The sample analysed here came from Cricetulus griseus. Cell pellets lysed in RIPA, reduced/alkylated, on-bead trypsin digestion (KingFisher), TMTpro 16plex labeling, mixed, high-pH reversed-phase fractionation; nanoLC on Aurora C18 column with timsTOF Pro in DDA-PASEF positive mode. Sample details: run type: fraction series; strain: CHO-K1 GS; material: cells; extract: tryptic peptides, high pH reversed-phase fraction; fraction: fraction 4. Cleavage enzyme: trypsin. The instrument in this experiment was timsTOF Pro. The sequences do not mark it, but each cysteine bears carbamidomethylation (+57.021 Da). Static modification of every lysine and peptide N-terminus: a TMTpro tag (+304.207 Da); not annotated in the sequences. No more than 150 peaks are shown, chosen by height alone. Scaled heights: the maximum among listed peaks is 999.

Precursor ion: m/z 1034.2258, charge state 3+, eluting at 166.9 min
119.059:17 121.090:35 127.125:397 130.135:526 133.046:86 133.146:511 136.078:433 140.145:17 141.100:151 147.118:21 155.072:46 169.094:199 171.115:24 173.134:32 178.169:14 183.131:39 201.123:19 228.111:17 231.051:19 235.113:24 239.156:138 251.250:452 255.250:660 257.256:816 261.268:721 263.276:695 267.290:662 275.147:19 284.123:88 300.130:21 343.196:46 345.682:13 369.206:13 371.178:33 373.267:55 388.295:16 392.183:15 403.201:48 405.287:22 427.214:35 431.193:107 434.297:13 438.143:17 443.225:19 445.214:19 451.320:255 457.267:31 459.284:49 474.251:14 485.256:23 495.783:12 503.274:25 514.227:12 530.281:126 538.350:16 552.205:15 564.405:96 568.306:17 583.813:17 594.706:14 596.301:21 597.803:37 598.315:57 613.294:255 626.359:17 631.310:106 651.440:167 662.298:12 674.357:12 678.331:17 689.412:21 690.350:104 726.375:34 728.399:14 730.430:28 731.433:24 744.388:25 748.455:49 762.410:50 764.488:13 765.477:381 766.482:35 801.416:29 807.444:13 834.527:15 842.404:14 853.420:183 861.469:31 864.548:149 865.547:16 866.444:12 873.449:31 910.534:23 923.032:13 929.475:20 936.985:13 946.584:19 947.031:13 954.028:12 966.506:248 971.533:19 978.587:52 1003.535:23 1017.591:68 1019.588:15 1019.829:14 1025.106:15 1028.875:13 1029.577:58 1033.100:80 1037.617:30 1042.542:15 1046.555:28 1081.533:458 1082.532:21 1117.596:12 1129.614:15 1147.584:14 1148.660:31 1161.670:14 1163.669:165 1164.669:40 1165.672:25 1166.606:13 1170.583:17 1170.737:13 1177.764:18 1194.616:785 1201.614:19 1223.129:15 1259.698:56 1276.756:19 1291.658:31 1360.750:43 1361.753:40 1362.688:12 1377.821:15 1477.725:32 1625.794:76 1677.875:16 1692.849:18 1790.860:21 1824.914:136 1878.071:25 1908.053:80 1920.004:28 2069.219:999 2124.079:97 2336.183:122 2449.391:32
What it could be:
1. PGACYIDIPADFVTLQGNVNSIK | firm, 99%
Formula: C127[13C]14H224N30[15N]4O41S | Calculated monoisotopic mass: 3099.6560 Da | Precursor error: -0.1 ppm | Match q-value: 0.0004 | Neutral mass: 3099.656 Da
Marked peaks:
reporter 127.125
reporter 130.135
reporter 133.146
imm Y 136.078
int PAD 284.123
int QGN 300.130
int TLQ 343.196
int YID 392.183
int PADF 431.193
y1-NH3 434.297
y1 451.320
b2 459.284
y2 564.405
int PADFVT 631.310
y3 651.440
y10^2 689.412
b4 690.350
y11-NH3^2 730.430
y4-NH3 748.455
y4 765.477
y4 iso1 766.482
b5 853.420
y13-NH3^2 861.469
y5 864.548
y5 iso1 865.547
y15^2 954.028
b6 966.506
y6 978.587
y7-H2O 1017.591
b7 1081.533
b7 iso1 1082.532
y8 1163.669
y8 iso1 1164.669
y8 iso2 1165.672
b8 1194.616
y9 1276.756
b9 1291.658
b10 1362.688
y10 1377.821
b11 1477.725
b14 1824.914
b15-H2O 1920.004
b19 2336.183